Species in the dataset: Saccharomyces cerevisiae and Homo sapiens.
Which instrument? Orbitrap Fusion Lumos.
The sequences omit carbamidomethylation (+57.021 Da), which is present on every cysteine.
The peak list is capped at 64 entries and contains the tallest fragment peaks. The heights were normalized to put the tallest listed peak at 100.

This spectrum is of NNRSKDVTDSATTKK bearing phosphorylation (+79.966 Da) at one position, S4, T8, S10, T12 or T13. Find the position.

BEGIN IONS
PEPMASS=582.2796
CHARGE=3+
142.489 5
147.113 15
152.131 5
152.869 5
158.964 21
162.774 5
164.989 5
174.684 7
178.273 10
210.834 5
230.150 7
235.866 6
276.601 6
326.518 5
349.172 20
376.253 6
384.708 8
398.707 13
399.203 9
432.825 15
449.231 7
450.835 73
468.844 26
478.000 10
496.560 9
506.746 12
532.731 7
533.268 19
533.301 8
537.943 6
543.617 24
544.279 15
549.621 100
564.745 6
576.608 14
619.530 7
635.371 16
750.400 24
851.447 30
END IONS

NNRS[Phospho]KDVTDSATTKK, with S4 as the site. The assignment to S4 agrees with b4++ at 276.601, y10++ at 533.268 and y8 at 851.447, while the assignment to T8 does not. y10++ at 533.268, y7 at 750.400 and y8 at 851.447: consistent with S4, not with S10. The fragment evidence, y10++ at 533.268, y7 at 750.400 and y8 at 851.447, agrees with S4 but not with T12.

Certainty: confident
Peak labels: y1 (147.113), y4-H2O++ (230.150), b4++ (276.601), b6-H3PO4++ (349.172), y3 (376.253), b7-H3PO4++ (398.707), b7-H3PO4++ M+1 (399.203), b8-H3PO4++ (449.231), b9-H3PO4++ (506.746), y10++ (533.268), prec-H3PO4+++ (549.621), prec-NH3+++ (576.608), y6 (635.371), y7 (750.400), y8 (851.447)